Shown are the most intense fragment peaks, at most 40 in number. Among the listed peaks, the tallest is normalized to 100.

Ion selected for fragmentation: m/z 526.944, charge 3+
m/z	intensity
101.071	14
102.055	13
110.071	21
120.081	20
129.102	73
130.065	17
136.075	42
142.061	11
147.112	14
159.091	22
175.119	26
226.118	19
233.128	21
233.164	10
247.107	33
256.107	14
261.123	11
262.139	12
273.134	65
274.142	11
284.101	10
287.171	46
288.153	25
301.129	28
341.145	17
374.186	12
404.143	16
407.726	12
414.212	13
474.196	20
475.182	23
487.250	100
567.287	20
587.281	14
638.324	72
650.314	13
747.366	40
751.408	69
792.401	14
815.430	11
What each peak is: 147.112 y1 +K | 262.139 y2 +D | 487.250 y4 +PQ | 650.314 y5 +Y | 747.366 y6 +P | 374.186 y6²⁺ | 129.102 y1-H2O | 404.143 b3-NH3 | 474.196 b4-H2O | 475.182 b4-NH3 | 587.281 b5-H2O | 815.430 b7-NH3 | 407.726 b7-H2O²⁺ | 101.071 a1 | 341.145 PQD internal | 102.055 imm E | 136.075 imm Y
What it could be:
1. QYEALKVPYPQDK, probability 0.90
PTMs: none; Matched intensity: 43%; From protein: ATP synthase subunit d, mitochondrial (ATPsynD, Q24251); Protein positions: 73-85; Organism: Drosophila melanogaster; Measured neutral mass: 1577.810 Da

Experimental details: The sample was prepared from Drosophila melanogaster. Proteins were subjected to digestion with trypsin. MS instrument: Q Exactive | fragmentation: HCD.